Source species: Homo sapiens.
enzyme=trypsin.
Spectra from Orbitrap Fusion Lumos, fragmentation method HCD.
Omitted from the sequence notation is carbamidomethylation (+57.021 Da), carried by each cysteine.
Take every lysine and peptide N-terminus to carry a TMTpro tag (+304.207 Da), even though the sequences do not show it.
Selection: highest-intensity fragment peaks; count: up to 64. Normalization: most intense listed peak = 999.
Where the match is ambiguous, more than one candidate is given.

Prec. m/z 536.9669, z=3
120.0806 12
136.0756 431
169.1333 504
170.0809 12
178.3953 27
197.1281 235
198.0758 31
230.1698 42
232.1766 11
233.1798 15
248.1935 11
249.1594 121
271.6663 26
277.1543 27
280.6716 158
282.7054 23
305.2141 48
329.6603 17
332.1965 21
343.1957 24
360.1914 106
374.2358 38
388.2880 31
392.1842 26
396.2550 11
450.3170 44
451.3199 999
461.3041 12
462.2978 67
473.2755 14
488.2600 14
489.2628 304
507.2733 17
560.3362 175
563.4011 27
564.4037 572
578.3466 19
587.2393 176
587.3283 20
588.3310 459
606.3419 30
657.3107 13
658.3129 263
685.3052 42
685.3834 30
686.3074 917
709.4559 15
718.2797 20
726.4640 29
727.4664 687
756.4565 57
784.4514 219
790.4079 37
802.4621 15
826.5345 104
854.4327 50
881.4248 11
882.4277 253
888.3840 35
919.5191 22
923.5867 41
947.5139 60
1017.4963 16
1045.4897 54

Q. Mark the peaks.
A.
- 136.0756: immonium Y
- 169.1333: int(VP-28)
- 197.1281: int(VP)
- 249.1594: int(YL-28)
- 277.1543: int(YL)
- 282.7054: y2^2
- 305.2141: whole tag
- 360.1914: int(PVY)
- 451.3199: y1
- 462.2978: y5^2
- 473.2755: int(PVYL)
- 489.2628: b2-98
- 560.3362: y7-18^2
- 564.4037: y2
- 587.2393: b2
- 588.3310: b3-98
- 658.3129: a3
- 685.3834: b4-98
- 686.3074: b3
- 709.4559: y3-18
- 727.4664: y3
- 784.4514: b5-98
- 826.5345: y4
- 854.4327: a5
- 882.4277: b5
- 923.5867: y5
- 947.5139: b6-98
- 1017.4963: a6
- 1045.4897: b6

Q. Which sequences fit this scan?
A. S(ph)DVPVYLK
Confidence: near certain

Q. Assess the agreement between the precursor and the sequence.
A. Theoretical m/z = 536.9680, thus error = -2.0 ppm.

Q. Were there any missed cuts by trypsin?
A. Count: 0.

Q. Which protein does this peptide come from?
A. Centrosomal protein of 170 kDa (CEP170, Q5SW79), residues 359 to 366.

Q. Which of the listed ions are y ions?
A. y1, y2, y3, y4 and y5.